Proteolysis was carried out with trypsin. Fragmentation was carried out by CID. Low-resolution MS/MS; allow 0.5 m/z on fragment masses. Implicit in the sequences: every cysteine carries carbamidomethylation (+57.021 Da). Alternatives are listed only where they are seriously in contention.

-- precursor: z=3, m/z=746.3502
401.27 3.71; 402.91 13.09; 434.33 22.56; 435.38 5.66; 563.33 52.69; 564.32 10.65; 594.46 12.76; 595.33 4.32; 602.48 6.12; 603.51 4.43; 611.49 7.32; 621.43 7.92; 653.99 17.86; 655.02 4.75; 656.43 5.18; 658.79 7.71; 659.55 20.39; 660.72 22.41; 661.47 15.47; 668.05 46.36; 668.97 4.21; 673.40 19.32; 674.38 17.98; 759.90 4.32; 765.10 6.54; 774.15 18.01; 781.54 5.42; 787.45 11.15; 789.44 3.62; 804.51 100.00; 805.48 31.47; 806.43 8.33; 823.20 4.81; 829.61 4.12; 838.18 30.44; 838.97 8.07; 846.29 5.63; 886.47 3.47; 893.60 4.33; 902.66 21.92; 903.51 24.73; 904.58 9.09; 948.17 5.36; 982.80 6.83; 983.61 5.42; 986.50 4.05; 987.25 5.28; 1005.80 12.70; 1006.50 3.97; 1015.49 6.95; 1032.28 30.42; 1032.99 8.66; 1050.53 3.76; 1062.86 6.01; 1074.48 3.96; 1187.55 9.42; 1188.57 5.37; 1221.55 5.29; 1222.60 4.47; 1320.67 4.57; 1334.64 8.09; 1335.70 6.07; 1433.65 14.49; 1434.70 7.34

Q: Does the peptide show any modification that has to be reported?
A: No, none.

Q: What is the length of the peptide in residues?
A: 19 residues in total.

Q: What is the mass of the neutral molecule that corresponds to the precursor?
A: 2236.029 Da, found by subtracting 1.00728 from the m/z and multiplying the difference by 3.

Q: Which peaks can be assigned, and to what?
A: 434.33 y(3); 563.33 y(4); 804.51 y(6); 402.91 y(6)++; 903.51 y(7); 1050.53 y(8); 823.20 y(14)++; 948.17 y(16)++; 1005.80 y(17)++; 787.45 b(7); 1015.49 b(9); 1187.55 b(11); 594.46 b(11)++; 1334.64 b(12); 668.05 b(12)++; 1433.65 b(13); 774.15 b(14)++; 838.18 b(15)++; 902.66 b(16)++; 1032.28 b(18)++; 673.40 y(5)-H2O; 893.60 b(16)-H2O++; 659.55 y(11)-H2O++ or b(12)-NH3++; 435.38 y(3) isotope; 564.32 y(4) isotope; 805.48 y(6) isotope; 1188.57 b(11) isotope; 1434.70 b(13) isotope

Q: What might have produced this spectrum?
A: INDSYGHDIGDFVLQECVR
P(correct): 99%
Not ruled out: none close

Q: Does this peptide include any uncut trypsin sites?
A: None.

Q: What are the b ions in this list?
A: b7, b9, b11, b12, b13, b14, b15, b16 and b18.